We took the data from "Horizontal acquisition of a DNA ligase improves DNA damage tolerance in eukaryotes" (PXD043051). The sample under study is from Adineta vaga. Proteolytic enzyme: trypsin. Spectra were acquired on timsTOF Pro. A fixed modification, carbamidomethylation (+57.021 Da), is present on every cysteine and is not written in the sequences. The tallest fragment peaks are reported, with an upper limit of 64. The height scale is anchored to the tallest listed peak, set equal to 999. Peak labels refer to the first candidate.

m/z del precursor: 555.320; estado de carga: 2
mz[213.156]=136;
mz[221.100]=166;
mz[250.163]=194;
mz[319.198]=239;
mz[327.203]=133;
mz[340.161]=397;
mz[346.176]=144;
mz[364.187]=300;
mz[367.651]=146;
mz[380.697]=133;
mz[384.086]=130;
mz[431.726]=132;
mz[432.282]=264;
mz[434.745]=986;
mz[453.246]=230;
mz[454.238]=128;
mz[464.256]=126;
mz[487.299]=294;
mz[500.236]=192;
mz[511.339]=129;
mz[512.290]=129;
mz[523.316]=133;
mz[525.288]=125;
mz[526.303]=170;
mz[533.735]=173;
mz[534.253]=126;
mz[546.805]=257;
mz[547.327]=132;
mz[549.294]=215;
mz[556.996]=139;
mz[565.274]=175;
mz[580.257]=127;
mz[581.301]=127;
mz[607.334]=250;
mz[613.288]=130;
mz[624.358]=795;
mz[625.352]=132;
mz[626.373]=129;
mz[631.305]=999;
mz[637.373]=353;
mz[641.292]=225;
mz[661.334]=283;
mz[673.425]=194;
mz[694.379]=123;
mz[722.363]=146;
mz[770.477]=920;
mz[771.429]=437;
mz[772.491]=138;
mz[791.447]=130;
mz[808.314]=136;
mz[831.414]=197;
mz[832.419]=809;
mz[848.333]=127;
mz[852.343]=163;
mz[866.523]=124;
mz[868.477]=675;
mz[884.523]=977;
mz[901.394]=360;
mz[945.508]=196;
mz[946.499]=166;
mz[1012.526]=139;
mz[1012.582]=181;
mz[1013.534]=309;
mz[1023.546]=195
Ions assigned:
ion	m/z
y3 +ATK	319.20
y4 +I	432.28
y6 +QI	673.43
y7 +P	770.48
y8 +N	884.52
y9 +Q	1012.58
b3 +PQN	340.16
b5 +PQ	565.27
b7 +II	791.45
b6-17	661.33
b9-18	945.51
b9-17	946.50
precursor-17^2	546.81
NPQI internal	453.25
Top hit: PQNPQIIATK (confidence 0.99)
Intensity explained: 27% | Bonds covered: 7 of 9 | Neutral mass: 1108.625 Da | Termini: one end was not made by the enzyme